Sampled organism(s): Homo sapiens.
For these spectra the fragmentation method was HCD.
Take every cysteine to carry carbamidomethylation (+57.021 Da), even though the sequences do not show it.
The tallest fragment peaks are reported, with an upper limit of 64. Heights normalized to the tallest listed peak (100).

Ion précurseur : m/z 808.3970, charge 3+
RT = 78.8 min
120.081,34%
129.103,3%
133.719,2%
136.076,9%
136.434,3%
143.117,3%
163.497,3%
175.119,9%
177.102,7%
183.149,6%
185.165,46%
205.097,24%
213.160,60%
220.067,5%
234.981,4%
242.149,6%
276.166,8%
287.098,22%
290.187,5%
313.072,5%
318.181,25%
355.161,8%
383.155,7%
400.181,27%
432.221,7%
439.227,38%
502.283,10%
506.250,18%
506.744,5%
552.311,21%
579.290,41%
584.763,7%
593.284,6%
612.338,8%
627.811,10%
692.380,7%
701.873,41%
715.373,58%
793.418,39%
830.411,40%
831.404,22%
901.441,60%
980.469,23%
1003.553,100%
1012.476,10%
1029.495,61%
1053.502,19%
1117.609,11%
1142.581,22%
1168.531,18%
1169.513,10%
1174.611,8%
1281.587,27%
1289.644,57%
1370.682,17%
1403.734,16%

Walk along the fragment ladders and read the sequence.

Charge 3+ and m/z 808.3970 put the neutral mass of the precursor at 2422.169 Da.

y series, C-terminal residue first, counted from water plus a proton (19.018):
y1 175.119: +156.101 = R
y2 276.166: +101.047 = T
y3 439.227: +163.061 = Y
y4 552.311: +113.084 = L/I
y5 715.373: +163.062 = Y
y6 830.411: +115.038 = D
y7 901.441: +71.030 = A
y8 1029.495: +128.054 = Q
y9 1142.581: +113.086 = L/I
y11 1370.682: +228.101 = perhaps D + L/I, or E + V, or M + P, or N + N (order unknown)
Step from the last y ion to MH+: 1052.49 = a gap, not read here

From a start of one proton (1.007), the b ions read from the N-terminal end:
b2 205.097: +204.090 = perhaps F + G (order unknown)
b3 318.181: +113.084 = L/I
b(n) 1053.502: +735.321 = a gap, not read here
b(n) 1168.531: +115.029 = D

From b 1168.531, y 1142.581 and the neutral mass: 113.07 = L/I

So far the sequence reads <204.090>L<735.321>DLLQADYLYTR, with masses in place of the unread parts. Read L as L or I.

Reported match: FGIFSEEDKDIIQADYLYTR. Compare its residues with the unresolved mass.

FG accounts for the 204.090 gap (calc. 204.090).
FSEEDK accounts for the 735.321 gap (calc. 735.308).
The whole peptide comes to 2422.169 Da, against 2422.169 measured.

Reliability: almost certain
Fragment ions: y1 +R 175.119 | y2 +T 276.166 | y3 +Y 439.227 | y4 +L 552.311 | y5 +Y 715.373 | y6 +D 830.411 | y7 +A 901.441 | y8 +Q 1029.495 | y9 +I 1142.581 | y11 +DI 1370.682 | b2 +FG 205.097 | b3 +I 318.181 | b9 1053.502 | b10 +D 1168.531 | b10^2 584.763 | b11 +I 1281.587 | y8-17 1012.476 | y8-18^2 506.250 | y8-17^2 506.744 | a2 177.102 | a3 290.187 | internal-IQ 242.149 | imm. F 120.081 | imm. Y 136.076